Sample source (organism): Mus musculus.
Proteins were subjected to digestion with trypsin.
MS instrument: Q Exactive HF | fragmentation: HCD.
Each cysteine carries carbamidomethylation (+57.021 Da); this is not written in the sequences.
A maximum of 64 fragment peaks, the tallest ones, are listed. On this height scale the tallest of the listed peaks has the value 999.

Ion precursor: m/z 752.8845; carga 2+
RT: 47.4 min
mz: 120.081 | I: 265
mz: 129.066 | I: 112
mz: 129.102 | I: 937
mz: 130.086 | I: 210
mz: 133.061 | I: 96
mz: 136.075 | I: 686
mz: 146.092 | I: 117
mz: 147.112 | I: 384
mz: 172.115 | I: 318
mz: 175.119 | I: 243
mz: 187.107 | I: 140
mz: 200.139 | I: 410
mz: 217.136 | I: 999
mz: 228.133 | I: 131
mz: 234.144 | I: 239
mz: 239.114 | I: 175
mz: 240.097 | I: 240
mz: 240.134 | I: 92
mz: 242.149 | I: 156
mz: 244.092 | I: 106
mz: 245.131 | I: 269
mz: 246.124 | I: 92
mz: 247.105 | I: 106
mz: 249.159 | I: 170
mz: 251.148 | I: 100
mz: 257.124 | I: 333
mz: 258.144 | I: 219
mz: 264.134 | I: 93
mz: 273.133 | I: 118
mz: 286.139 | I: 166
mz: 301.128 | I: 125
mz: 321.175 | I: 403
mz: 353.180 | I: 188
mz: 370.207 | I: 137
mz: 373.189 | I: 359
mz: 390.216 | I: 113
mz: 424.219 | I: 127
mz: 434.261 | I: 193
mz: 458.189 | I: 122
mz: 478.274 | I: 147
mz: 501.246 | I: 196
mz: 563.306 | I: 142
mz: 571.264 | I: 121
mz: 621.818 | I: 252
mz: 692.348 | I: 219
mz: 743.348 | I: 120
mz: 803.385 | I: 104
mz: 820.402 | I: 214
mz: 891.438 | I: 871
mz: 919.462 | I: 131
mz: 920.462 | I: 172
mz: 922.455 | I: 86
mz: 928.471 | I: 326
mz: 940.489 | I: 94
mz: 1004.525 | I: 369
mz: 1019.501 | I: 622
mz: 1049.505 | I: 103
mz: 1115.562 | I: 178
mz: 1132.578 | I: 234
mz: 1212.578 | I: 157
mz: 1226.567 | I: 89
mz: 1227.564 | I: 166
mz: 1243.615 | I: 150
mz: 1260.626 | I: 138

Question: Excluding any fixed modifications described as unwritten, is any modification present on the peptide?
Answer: Modifications to report: none.

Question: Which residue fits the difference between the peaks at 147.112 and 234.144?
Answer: The separation is 87.032, consistent with serine (S) at residue mass 87.032.

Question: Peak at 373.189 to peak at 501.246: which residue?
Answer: A residue mass of 128.059, that of glutamine (Q), matches the observed gap of 128.057.

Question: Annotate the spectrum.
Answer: {"y1 +K": 147.112, "y2 +S": 234.144, "y3 +S": 321.175, "y4 +I": 434.261, "y5 +E": 563.306, "y6 +E": 692.348, "y7 +Q": 820.402, "y8 +A": 891.438, "y9 +I": 1004.525, "y10 +Q": 1132.578, "y11 +Q": 1260.626, "b2 +MI": 245.131, "b3 +Q": 373.189, "b4 +Q": 501.246, "y1-18": 129.102, "y1-17": 130.086, "y10-17": 1115.562, "y11-17": 1243.615, "y11-18(2+)": 621.818, "a2": 217.136, "int IQ": 242.149, "int QQ": 257.124, "int IQQ": 370.207, "int AQEE": 458.189}

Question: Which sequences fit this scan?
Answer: MIQQIAQEEISSK, 99%

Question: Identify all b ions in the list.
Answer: b2, b3 and b4.

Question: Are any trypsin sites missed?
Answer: Zero.